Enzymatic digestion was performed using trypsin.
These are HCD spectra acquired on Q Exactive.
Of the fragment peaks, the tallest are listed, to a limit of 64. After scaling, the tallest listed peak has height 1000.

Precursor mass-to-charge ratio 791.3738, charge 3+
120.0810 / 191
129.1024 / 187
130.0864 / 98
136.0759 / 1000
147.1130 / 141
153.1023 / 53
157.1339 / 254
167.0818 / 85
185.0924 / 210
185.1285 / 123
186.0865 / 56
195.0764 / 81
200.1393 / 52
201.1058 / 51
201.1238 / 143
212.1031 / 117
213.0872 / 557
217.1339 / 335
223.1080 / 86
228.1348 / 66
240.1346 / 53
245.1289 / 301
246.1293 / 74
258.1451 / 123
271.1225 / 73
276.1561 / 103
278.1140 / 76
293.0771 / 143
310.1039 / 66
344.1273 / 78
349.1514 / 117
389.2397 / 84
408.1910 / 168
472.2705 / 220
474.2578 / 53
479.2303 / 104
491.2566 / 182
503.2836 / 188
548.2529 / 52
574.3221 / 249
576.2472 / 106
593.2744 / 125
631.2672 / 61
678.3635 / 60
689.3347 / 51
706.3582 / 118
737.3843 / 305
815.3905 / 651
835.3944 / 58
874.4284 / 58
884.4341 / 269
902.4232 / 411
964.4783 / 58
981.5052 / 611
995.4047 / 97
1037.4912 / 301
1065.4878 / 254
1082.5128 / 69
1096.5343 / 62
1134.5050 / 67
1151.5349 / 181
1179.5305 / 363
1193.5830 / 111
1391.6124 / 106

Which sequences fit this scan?
ALMRPMDSYNPDPFYANLEK (prob. 99%)

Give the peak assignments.
mz,ion
147.1130,y1
276.1561,y2
389.2397,y3
503.2836,y4
574.3221,y5
737.3843,y6
981.5052,y8
491.2566,y8 2+
1096.5343,y9
1193.5830,y10
185.1285,b2
472.2705,b4
815.3905,b7
902.4232,b8
1065.4878,b9
1179.5305,b10
1391.6124,b12
129.1024,y1-H2O
130.0864,y1-NH3
258.1451,y2-H2O
964.4783,y8-NH3
157.1339,a2
874.4284,a8
1037.4912,a9
1151.5349,a10
185.0924,internal-PD-CO
186.0865,internal-AN
200.1393,internal-NL-CO
212.1031,internal-NP
213.0872,internal-PD
217.1339,internal-PF-CO
228.1348,internal-NL
245.1289,internal-PF
278.1140,internal-YN
344.1273,internal-PMD
349.1514,internal-YAN
408.1910,internal-PFY
479.2303,internal-PFYA
593.2744,internal-PFYAN
706.3582,internal-PFYANL
120.0810,imm F
136.0759,imm Y
246.1293,internal-PF isotope